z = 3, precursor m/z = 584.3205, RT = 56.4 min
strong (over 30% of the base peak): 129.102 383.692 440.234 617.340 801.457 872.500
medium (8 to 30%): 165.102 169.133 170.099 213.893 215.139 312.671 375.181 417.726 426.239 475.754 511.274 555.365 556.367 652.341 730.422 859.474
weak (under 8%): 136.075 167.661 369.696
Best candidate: MRINHNIAALNTLNR
Confidence: 90%
Formula: C73H127N27O21S
Monoisotopic mass: 1749.9421 Da
Precursor error: -1.4 ppm
Bond coverage: 6 of 14
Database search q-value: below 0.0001
Source protein: Flagellin (hag, P02968)
Species: Bacillus subtilis
Observed mass: 1749.940 Da
Stretches of unproven order: M1-H5, N11-R15
Ion assignments:
617.340 y5
730.422 y6
801.457 y7
872.500 y8
652.341 b5
383.692 b6(2+)
440.234 b7(2+)
475.754 b8(2+)
511.274 b9(2+)
375.181 b6-NH3(2+)
215.139 internal-TL

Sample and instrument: The study's record names Escherichia coli and Bacillus subtilis subsp. subtilis 6051-HGW. The sample: strain: ATCC 6051; material: cells; medium: Bacillus minimal medium with glucose; treatment: glucose-2-13C labeling; dose: 0% 13C2 glucose (natural abundance). Proteins were cut into peptides with trypsin. Mass spectrometer Q Exactive Plus, fragmentation HCD.